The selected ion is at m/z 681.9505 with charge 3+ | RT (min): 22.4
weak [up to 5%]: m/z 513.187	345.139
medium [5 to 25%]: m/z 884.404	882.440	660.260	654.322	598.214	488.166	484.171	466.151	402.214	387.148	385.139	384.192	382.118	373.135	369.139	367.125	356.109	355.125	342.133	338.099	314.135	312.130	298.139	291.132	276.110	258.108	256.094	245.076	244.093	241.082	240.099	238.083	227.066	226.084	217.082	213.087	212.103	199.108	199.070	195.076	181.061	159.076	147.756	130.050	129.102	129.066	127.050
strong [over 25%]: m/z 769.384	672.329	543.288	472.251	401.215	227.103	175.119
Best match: GSEQEEQDEQDPEAAPER
Confidence: strong
Molecular formula: C80H122N24O39
Precursor error: -0.2 ppm
Intensity explained: 77%
Residues whose order the peaks leave open: G1-E6, Q7-Q10, P16-E17
Peaks accounted for:
* 127.050 = b2-H2O+
* 175.119 = y1+
* 199.070 = internal SE-H2O
* 199.108 = internal PE-CO
* 213.087 = internal DP
* 217.082 = internal SE
* 227.066 = internal DE-H2O
* 227.103 = internal PE
* 240.099 = internal EQ-H2O
* 244.093 = internal QD
* 245.076 = internal DE
* 256.094 = b3-H2O+
* 258.108 = internal EQ
* 298.139 = internal PEA
* 345.139 = internal SEQ
* 355.125 = internal EQD-H2O
* 369.139 = internal EQE-H2O
* 373.135 = internal EQD
* 384.192 = y3-NH3+
* 385.139 = b4-NH3+
* 387.148 = internal EQE
* 401.215 = y3+
* 472.251 = y4+
* 488.166 = internal DEQD
* 513.187 = b5-H2O+
* 543.288 = y5+
* 654.322 = y6-H2O+
* 660.260 = b6+
* 672.329 = y6+
* 769.384 = y7+
* 884.404 = y8+

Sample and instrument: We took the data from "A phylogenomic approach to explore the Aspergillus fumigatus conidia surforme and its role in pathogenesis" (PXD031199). Experimental condition: material: conidial surface peptides (trypsin shaving); medium: potato dextrose agar. The protein sample was treated with trypsin for digestion. Note that the instrument was Q Exactive HF.